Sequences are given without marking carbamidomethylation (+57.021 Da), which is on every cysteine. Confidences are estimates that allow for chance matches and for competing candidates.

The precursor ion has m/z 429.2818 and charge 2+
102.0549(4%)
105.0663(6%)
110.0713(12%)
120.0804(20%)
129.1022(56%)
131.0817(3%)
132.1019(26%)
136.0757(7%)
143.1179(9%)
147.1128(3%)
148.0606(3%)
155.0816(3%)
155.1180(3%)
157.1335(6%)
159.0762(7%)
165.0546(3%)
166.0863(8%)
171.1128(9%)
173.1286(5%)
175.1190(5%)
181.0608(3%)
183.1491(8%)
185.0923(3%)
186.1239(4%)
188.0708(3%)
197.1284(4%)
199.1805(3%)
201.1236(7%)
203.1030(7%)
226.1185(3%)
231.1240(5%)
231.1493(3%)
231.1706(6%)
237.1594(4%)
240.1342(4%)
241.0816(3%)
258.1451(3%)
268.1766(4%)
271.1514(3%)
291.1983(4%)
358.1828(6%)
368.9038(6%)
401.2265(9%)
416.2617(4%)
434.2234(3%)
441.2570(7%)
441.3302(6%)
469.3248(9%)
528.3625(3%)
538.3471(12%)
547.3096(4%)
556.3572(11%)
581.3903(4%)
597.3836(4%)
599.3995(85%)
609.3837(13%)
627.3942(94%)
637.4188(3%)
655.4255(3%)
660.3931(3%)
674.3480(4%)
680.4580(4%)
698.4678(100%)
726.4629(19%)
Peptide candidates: {"KRLASAVL": "99%"}
Molecular formula: C38H72N12O10 | Monoisotopic mass: 856.5494 Da | Mass error: -0.5 ppm | Intensity explained: 56% | Protein match: Large ribosomal subunit protein eL19 (rpl-19, O02639) | Species: Caenorhabditis elegans | Measured neutral mass: 856.549 Da | Order not shown by the fragments: K1-A4
Fragment ions: y1 at 132.1019, y2 at 231.1706, int SAV-H2O at 240.1342, int SAV at 258.1451, b2-NH3 at 268.1766, a4 at 441.3302, b4 at 469.3248, a5 at 528.3625, b5-H2O at 538.3471, b5 at 556.3572, a6 at 599.3995, b6-H2O at 609.3837, b6 at 627.3942, a7 at 698.4678, b7 at 726.4629

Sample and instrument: Source organism: Caenorhabditis elegans. Experimental condition: strain: syp-4::ha(ie29); gfp::cosa-1(meIs8); genotype: HA-tagged SYP-4, GFP-tagged COSA-1; material: meiotic nuclei from germline; time: young adult (48 hours after L1); medium: peptone-enriched nematode growth medium with E. coli OP50; treatment: bait: anti-HA antibody (SYP-4::HA); extract: anti-HA immunoprecipitation, in-gel digestion. Cleaved with chymotrypsin.